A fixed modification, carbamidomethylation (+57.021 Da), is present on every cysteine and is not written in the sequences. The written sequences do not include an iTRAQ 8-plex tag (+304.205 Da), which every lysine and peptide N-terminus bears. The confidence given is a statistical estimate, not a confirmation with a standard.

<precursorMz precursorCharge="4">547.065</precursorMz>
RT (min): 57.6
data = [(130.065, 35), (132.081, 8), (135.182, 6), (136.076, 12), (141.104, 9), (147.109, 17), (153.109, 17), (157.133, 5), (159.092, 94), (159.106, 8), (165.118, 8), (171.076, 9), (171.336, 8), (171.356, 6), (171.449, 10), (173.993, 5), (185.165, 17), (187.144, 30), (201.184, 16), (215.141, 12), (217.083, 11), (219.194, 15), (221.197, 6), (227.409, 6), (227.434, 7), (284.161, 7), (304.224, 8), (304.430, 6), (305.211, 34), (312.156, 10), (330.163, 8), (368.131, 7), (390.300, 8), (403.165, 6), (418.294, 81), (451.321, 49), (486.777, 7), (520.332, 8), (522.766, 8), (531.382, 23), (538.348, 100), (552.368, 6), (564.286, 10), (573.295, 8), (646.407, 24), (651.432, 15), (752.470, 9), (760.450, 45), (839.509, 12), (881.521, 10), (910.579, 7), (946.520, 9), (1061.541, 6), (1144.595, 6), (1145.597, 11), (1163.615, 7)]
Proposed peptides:
1) LLDNWDTLASTLSK (99%)
Explained intensity: 61%
Residues the ladder does not order: T7-A9
Ions assigned:
159.092	Imm-W
217.083	internal DT
305.211	whole tag
312.156	internal DTL-H2O
330.163	internal DTL
390.300	a1+
418.294	b1+
451.321	y1+
520.332	y2-H2O+
531.382	b2+
538.348	y2+
646.407	b3+
651.432	y3+
752.470	y4+
760.450	b4+
839.509	y5+
946.520	b5+
1061.541	b6+
1144.595	b7-H2O+
1145.597	b7-NH3+

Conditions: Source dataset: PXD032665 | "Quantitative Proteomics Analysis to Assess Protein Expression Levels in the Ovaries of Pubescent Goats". The material is from Capra hircus. Protease for the digest: trypsin. Acquisition instrument: Q Exactive HF.